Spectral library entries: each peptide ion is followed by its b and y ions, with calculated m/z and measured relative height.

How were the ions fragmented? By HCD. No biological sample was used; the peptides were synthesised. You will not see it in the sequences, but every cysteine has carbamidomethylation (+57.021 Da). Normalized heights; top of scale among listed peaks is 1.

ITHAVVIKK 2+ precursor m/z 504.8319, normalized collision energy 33
147.113 0.84 = y1
215.139 0.12 = b2
275.208 0.36 = y2
352.198 0.21 = b3
397.766 1.00 = y7^2
423.235 0.16 = b4
448.290 0.72 = y8^2
487.360 0.13 = y4
522.303 0.27 = b5
586.429 0.30 = y5
621.372 0.32 = b6
657.466 0.45 = y6
734.456 0.12 = b7
794.525 0.45 = y7

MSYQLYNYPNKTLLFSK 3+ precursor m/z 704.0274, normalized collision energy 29
147.113 0.38 = y1
219.080 0.25 = b2
234.145 0.22 = y2
381.213 0.23 = y3
382.143 0.07 = b3
494.297 0.09 = y4
510.202 0.06 = b4
524.313 0.13 = y9^2
605.845 0.12 = y10^2
662.867 0.13 = y11^2
708.429 0.08 = y6
744.398 0.61 = y12^2
800.940 1.00 = y13^2
864.970 0.51 = y14^2
946.501 0.43 = y15^2
950.567 0.06 = y8
990.017 0.55 = y16^2
1047.620 0.56 = y9
1210.683 0.13 = y10
1324.726 0.09 = y11
1487.789 0.09 = y12

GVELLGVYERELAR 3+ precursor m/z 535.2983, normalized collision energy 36
157.097 0.36 = b2
175.119 0.23 = y1
246.156 0.03 = y2
286.140 0.23 = b3
322.696 0.10 = y5^2
359.240 0.07 = y3
387.217 0.01 = y6^2
399.224 0.06 = b4
468.749 0.12 = y7^2
488.283 0.05 = y4
512.308 0.01 = b5
518.283 0.08 = y8^2
546.793 1.00 = y9^2
603.336 0.76 = y10^2
644.384 0.02 = y5
659.878 0.52 = y11^2
715.388 0.15 = b13^2
724.399 0.77 = y12^2
936.490 0.03 = y7
960.504 0.02 = b9
1092.580 0.01 = y9

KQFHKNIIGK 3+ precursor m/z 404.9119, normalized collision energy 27
147.113 0.26 = y1
204.134 0.33 = y2
317.218 0.23 = y3
335.195 0.18 = b5^2
336.724 0.16 = y6^2
392.217 0.17 = b6^2
405.253 1.00 = y7^2
448.759 0.17 = b7^2
478.787 0.21 = y8^2
533.811 0.31 = b9^2
541.288 0.13 = b4
542.817 0.33 = y9^2
544.345 0.30 = y5
672.440 0.11 = y6

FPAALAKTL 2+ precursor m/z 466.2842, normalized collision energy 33
132.102 0.34 = y1
233.150 0.36 = y2
245.128 0.43 = b2
316.166 0.15 = b3
361.245 0.36 = y3
387.203 0.13 = b4
392.750 1.00 = y8^2
432.282 0.35 = y4
500.287 0.06 = b5
545.366 0.19 = y5
571.324 0.08 = b6
616.403 0.52 = y6
687.440 0.65 = y7
784.493 0.16 = y8

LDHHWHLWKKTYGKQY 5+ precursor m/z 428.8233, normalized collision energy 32
182.081 1.00 = y1
183.592 0.02 = b3^2
229.118 0.15 = b2
252.122 0.03 = b4^2
276.130 0.05 = b6^3
310.140 0.21 = y2
329.663 0.05 = y5^2
366.177 0.14 = b3
380.187 0.02 = y6^2
401.217 0.04 = y9^3
413.691 0.29 = b6^2
438.235 0.14 = y3
438.912 0.05 = y10^3
444.235 0.03 = y7^2
470.233 0.08 = b7^2
484.598 0.04 = y11^3
495.256 0.30 = y4
508.282 0.12 = y8^2
546.624 0.03 = y12^3
568.292 0.05 = b13^3
592.311 0.11 = y13^3
601.322 0.13 = y9^2
610.990 0.04 = b14^3
657.864 0.08 = y10^2
658.320 0.10 = y5
676.339 0.02 = y15^3
726.393 0.03 = y11^2
759.367 0.08 = y6
819.433 0.02 = y12^2
826.374 0.10 = b6
887.462 0.06 = y7
1015.557 0.03 = y8
1201.636 0.02 = y9

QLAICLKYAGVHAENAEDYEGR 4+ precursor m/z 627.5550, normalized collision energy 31
175.119 0.14 = y1
232.140 0.40 = y2
242.150 0.14 = b2
262.627 0.06 = y4^2
313.187 0.06 = b3
361.183 0.40 = y3
420.180 0.06 = y7^2
524.246 0.54 = y4
531.294 0.06 = b9^2
603.611 0.06 = y16^3
639.273 1.00 = y5
645.771 0.23 = y11^2
694.650 0.40 = y18^3
695.305 0.26 = y12^2
716.346 0.06 = b19^3
723.816 0.11 = y13^2
732.344 0.17 = y19^3
756.023 0.71 = y20^3
759.334 0.26 = y14^2
768.316 0.37 = y6
793.718 0.17 = y21^3
839.353 0.26 = y7
840.866 0.49 = y15^2
870.448 0.09 = b16^2
904.914 0.17 = y16^2
953.396 0.20 = y8
961.456 0.11 = y17^2
1041.471 0.11 = y18^2
1082.438 0.23 = y9
1153.476 0.20 = y10

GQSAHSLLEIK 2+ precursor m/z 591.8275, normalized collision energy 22
147.113 0.36 = y1
186.087 0.33 = b2
260.197 0.93 = y2
273.119 0.10 = b3
344.156 0.06 = b4
389.239 0.11 = y3
420.253 0.12 = y7^2
455.771 0.08 = y8^2
462.233 0.07 = b9^2
481.215 0.23 = b5
499.287 0.74 = y9^2
502.324 0.09 = y4
518.775 0.05 = b10^2
563.317 0.05 = y10^2
568.247 0.08 = b6
615.408 0.08 = y5
681.331 0.08 = b7
702.440 0.33 = y6
794.416 0.17 = b8
839.499 0.44 = y7
910.536 0.15 = y8
923.458 1.00 = b9
997.568 0.39 = y9
1036.542 0.35 = b10

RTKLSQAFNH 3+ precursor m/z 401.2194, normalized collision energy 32
156.077 1.00 = y1
250.171 0.17 = b4^2
258.156 0.18 = b2
270.120 0.37 = y2
293.687 0.06 = b5^2
386.251 0.59 = b3
417.188 0.22 = y3
488.225 0.32 = y4
499.335 0.16 = b4
523.791 0.04 = b9^2
586.367 0.06 = b5
703.316 0.11 = y6
714.426 0.06 = b6
785.463 0.04 = b7

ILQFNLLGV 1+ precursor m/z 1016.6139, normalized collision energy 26
355.234 0.25 = b3
502.302 0.12 = b4
616.345 0.63 = b5
662.387 0.10 = y6
729.429 1.00 = b6
842.513 0.46 = b7
899.535 0.25 = b8

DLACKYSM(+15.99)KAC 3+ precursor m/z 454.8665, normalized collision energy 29
179.048 0.31 = y1
229.118 0.33 = b2
250.086 0.11 = y2
300.155 0.02 = b3
378.181 0.08 = y3
452.207 0.22 = y7^2
525.216 0.05 = y4
532.222 0.42 = y8^2
567.741 1.00 = y9^2
612.248 0.15 = y5
624.283 0.01 = y10^2
775.311 0.17 = y6
903.406 0.09 = y7

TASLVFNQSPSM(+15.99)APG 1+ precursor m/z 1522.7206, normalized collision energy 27
373.208 0.04 = b4
472.277 0.10 = b5
575.249 1.00 = y6
619.345 0.04 = b6
662.281 0.47 = y7
733.388 0.05 = b7
790.340 0.15 = y8
861.446 0.18 = b8
904.383 0.18 = y9
948.479 0.48 = b9
1045.531 0.04 = b10
1051.451 0.21 = y10
1132.563 0.06 = b11
1150.520 0.05 = y11
1279.599 0.12 = b12
1350.636 0.41 = y13

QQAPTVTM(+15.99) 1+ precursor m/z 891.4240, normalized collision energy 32
166.053 0.16 = y1
257.124 0.20 = b2
267.101 0.49 = y2
328.162 0.21 = b3
366.169 0.14 = y3
564.270 1.00 = y5
625.330 0.13 = b6
635.307 0.26 = y6